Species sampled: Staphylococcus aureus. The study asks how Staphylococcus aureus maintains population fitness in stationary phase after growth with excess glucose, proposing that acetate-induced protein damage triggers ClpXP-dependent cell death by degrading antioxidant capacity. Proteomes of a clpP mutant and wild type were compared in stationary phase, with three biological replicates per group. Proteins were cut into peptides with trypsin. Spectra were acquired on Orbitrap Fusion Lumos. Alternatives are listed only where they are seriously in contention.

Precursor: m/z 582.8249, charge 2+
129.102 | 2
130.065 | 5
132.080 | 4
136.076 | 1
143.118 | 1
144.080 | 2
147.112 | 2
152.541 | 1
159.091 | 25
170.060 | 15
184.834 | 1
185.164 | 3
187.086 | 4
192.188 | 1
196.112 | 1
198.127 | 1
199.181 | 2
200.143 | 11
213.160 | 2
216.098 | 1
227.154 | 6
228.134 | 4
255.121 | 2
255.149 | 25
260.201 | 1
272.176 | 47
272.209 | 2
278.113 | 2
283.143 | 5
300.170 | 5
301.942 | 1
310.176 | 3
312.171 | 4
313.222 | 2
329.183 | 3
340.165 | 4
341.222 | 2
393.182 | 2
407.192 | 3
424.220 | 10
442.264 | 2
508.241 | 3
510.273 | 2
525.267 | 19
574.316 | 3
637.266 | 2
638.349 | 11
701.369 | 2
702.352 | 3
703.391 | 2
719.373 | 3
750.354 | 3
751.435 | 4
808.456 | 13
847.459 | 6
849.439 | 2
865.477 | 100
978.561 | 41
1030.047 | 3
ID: WLGGLLTNYK
Probability correct: 65%
Other contenders: WLGGILTNYK (35%)
Peaks accounted for for the first candidate:
ion	m/z
y1-H2O	129.10
immonium Y	136.08
y1	147.11
immonium W	159.09
internal TN	216.10
internal LGG	228.13
a2	272.18
internal NY	278.11
b2	300.17
y2	310.18
internal LTN	329.18
y3-NH3	407.19
y3	424.22
internal LLTN	442.26
y4-NH3	508.24
y4	525.27
p-NH3²⁺	574.32
y5	638.35
y6	751.44
y7	808.46
y8-H2O	847.46
y8	865.48
y9	978.56